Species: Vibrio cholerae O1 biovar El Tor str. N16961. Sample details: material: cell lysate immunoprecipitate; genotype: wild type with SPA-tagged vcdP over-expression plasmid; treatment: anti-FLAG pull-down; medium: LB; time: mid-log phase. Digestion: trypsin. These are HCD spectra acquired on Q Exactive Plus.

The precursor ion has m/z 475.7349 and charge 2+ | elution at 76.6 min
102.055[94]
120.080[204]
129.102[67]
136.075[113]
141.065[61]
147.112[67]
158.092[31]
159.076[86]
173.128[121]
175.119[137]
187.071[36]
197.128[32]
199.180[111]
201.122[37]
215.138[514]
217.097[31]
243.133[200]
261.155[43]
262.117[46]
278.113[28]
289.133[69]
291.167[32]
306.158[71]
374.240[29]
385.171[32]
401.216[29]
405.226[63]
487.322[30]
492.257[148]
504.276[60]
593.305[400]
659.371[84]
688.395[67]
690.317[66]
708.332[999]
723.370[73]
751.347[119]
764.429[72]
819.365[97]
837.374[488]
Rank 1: LEDTSVMR (99%)
Precursor error: +1.4 ppm; Backbone bonds with an ion: 7 of 7; Protein match: Uncharacterized protein (VC_0165, Q9KVI1); Measured neutral mass: 949.455 Da; Order taken from the database: none
What each peak is:
mz,ion
102.055,E immonium
158.092,y1-17
175.119,y1
215.138,a2
243.133,b2
289.133,y2-17
306.158,y2
405.226,y3
492.257,y4
593.305,y5
690.317,y6-18
708.332,y6
819.365,y7-18
837.374,y7